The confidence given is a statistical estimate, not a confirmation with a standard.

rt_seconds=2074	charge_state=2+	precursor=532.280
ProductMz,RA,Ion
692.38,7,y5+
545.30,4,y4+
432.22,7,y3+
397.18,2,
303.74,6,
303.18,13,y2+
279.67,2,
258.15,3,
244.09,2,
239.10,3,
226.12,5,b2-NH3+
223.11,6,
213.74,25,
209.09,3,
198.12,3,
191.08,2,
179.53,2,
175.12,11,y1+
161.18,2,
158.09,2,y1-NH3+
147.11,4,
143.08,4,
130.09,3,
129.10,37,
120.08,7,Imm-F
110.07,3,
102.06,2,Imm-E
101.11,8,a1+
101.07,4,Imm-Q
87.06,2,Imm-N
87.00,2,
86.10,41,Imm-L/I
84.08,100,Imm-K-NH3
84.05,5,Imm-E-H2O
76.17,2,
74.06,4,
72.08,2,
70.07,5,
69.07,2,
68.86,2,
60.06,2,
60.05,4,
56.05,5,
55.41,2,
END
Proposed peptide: KNEFIEQR, almost certain, 99%
Modified residues: none | Elemental formula: C46H74N14O15 | Monoisotopic mass: 1062.5458 Da | Bonds covered: 5 of 7 | Source protein: Large-conductance mechanosensitive channel (mscL1, A0A3F3H0S4) | Position in protein: 7-14 | Species: Fructobacillus tropaeoli | Precursor neutral mass: 1062.545 Da | Residues whose order the peaks leave open: K1-E3

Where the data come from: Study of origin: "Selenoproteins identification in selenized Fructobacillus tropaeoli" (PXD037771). The biological source of the sample is Fructobacillus tropaeoli. The study examines how the lactic acid bacterium Fructobacillus tropaeoli CRL 2034 makes selenoproteins. Cells were grown with 0 or 5 ppm selenium, and their cell-free extracts were separated by size-exclusion chromatography with selenium detection by ICP-MS. The main selenium peak was then digested and analysed by shotgun proteomics. The sample: strain: CRL 2034; material: cell-free extract; medium: MRSf; time: 24 h growth; extract: size-exclusion chromatography selenium peak fraction, trypsin digest. The digestion used trypsin. Acquisition details: instrument Q Exactive HF, fragmentation HCD.